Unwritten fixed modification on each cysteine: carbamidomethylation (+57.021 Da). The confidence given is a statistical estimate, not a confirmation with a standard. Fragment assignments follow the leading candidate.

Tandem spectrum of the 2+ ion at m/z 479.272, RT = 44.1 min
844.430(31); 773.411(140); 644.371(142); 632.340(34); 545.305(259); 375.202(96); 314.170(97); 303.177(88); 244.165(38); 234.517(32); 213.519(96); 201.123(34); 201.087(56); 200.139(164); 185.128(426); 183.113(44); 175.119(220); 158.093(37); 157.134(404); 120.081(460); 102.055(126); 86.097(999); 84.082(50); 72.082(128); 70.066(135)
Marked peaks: Imm-V = 72.082, Imm-L/I = 86.097, Imm-E = 102.055, a(2) = 157.134, y(1)-NH3 = 158.093, y(1) = 175.119, b(2) = 185.128, int. AE = 201.087, b(3) = 314.170, y(3) = 375.202, y(5) = 545.305, y(6) = 644.371, y(7) = 773.411
Rank 1: LAEVGLAER
Est. probability: 0.99
Calculated monoisotopic mass: 956.5291 Da

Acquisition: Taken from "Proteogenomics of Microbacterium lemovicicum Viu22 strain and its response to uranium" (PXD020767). Taxon: Microbacterium sp. LEw-1055. Conditions of this sample: strain: Viu22. Proteins were subjected to digestion with trypsin. Instrument used: Q Exactive HF.